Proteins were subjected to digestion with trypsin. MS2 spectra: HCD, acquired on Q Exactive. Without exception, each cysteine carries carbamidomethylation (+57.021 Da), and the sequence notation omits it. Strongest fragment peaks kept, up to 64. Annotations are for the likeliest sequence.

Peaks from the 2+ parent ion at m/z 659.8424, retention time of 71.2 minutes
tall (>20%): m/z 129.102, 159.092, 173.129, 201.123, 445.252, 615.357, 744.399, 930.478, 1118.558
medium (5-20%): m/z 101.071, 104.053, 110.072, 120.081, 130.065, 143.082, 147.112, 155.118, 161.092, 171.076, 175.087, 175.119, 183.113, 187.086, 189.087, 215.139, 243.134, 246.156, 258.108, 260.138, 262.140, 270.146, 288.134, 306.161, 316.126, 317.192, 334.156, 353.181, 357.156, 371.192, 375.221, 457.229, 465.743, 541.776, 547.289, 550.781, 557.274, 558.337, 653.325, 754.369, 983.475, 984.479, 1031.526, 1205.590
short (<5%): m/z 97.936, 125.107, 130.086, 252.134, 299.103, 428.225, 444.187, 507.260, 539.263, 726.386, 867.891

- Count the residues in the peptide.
  12 residues long.

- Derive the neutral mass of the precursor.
  Applying (m/z − 1.00728) × 2 yields 1317.670 Da.

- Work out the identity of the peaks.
  101.071 -> Imm-Q, 143.082 -> internal AA, 159.092 -> Imm-W, 161.092 -> internal ST-CO, 171.076 -> internal ST-H2O, 173.129 -> a(2), 175.119 -> y(1), 183.113 -> b(2)-H2O, 189.087 -> internal ST, 201.123 -> b(2), 246.156 -> y(2), 260.138 -> internal TW-CO, 270.146 -> b(3)-H2O, 288.134 -> internal TW, 316.126 -> internal WE, 317.192 -> y(3), 371.192 -> b(4)-H2O, 428.225 -> y(4)-NH3, 445.252 -> y(4), 457.229 -> y(8)-NH3 2+, 465.743 -> y(8) 2+, 507.260 -> y(9)-H2O 2+, 550.781 -> y(10)-H2O 2+, 557.274 -> b(5)-H2O, 558.337 -> y(5), 615.357 -> y(6), 726.386 -> y(7)-H2O, 744.399 -> y(7), 930.478 -> y(8), 984.479 -> b(9)-H2O, 1031.526 -> y(9), 1118.558 -> y(10), 1205.590 -> y(11)

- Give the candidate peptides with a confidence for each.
  LSSTWEGIQAAR (confidence 0.99)